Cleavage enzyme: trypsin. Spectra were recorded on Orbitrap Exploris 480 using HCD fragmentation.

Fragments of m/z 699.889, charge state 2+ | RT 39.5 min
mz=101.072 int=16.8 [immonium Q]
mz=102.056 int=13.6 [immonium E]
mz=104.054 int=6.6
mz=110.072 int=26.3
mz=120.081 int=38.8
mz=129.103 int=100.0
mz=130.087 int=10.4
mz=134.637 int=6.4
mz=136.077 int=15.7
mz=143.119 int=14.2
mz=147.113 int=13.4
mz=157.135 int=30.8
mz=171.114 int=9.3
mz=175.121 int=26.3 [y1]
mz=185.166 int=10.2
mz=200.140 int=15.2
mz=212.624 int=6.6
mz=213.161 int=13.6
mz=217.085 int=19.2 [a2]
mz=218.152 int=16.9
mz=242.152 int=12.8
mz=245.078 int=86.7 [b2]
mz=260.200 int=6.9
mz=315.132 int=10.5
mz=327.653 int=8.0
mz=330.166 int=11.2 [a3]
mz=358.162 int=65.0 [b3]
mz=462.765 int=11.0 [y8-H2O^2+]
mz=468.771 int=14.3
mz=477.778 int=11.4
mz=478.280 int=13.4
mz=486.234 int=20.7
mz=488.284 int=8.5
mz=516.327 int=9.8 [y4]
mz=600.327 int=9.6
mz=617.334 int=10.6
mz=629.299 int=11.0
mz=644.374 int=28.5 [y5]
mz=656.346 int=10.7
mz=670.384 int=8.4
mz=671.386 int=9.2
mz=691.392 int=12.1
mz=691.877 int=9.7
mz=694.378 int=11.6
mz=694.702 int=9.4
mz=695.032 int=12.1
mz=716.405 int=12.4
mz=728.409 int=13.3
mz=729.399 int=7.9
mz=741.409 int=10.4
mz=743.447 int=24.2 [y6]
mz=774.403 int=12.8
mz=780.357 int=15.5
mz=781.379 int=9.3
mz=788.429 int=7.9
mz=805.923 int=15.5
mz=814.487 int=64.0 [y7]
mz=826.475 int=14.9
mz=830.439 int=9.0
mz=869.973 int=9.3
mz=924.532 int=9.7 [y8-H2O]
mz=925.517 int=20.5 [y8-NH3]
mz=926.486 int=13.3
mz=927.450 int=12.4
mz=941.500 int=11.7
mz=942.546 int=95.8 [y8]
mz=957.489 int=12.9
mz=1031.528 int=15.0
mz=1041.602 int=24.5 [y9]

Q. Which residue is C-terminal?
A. That is arginine (R).

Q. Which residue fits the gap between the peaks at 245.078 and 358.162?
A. They sit 113.084 apart, and that matches leucine or isoleucine (L/I) (residue mass 113.084).

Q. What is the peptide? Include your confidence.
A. DELVQAVQELVR (99%)

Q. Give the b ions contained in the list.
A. b2 and b3.